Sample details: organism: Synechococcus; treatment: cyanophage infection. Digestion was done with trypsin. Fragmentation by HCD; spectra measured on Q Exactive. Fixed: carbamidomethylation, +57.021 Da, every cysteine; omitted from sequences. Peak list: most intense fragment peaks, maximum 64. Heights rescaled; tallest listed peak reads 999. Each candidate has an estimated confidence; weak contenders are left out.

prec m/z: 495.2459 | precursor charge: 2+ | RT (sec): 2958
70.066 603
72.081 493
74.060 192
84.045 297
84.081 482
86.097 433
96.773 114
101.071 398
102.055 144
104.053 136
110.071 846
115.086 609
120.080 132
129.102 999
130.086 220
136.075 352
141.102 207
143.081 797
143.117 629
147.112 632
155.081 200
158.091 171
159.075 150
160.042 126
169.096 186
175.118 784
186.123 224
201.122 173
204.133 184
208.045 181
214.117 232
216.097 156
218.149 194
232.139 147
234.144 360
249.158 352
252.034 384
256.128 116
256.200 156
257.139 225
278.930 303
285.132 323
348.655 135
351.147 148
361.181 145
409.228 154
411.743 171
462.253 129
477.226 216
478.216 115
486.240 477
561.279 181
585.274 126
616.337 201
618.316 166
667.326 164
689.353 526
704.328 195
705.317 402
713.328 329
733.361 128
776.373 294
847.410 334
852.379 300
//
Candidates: {"AAASQVDQ[Deamidated]AK": 0.80, "AAASQ[Deamidated]VDQAK": 0.15}
Positional isomers that this scan does not fully resolve.
Measured neutral mass: 988.477 Da
Fragment assignments (best match): imm V (72.081), imm Q-NH3 (84.045), imm K-NH3 (84.081), imm Q (101.071), a2 (115.086), y1-H2O (129.102), y1-NH3 (130.086), b2 (143.081), y1 (147.112), a3 (186.123), y2-NH3 (201.122), b3 (214.117), y2 (218.149), precursor-H2O²⁺ (486.240), y5 (561.279), y7 (776.373), y8 (847.410)